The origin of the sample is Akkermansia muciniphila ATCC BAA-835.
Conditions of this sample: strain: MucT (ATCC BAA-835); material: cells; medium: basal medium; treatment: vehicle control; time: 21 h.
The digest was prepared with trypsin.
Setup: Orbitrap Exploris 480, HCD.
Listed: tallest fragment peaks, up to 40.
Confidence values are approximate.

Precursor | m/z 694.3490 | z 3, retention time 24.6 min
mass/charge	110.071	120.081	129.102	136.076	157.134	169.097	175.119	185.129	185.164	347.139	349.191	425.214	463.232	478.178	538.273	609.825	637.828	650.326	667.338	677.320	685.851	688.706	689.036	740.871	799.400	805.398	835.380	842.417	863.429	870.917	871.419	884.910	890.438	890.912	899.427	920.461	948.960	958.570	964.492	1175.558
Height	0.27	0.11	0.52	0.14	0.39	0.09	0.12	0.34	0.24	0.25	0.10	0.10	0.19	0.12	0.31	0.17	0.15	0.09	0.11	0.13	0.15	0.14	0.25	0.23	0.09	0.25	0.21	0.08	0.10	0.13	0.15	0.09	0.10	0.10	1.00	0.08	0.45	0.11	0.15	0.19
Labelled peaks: 609.825: y10^2+, 667.338: y11^2+ +D, 740.871: y12^2+ +F, 805.398: y13^2+ +E, 870.917: y14^2+ +M, 899.427: y15^2+ +G, 948.960: y16^2+ +V, 185.129: b2 +AL, 129.102: y1-H2O, 890.912: y15-NH3^2+, 157.134: a2, 120.081: F immonium, 871.419: y14^2+ M+1
Peptide call: ALVGMEFDTAEDRETIRK [very likely]
Modified residues: none
Chemical formula: C88H145N25O31S
Error: -0.4 ppm
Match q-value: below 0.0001
Source protein: threonine ammonia-lyase (Amuc_0585, B2UPE5)
Residues: 487-504
Protein's organism: Akkermansia muciniphila
Residues the ladder does not order: A1-L2, T9-K18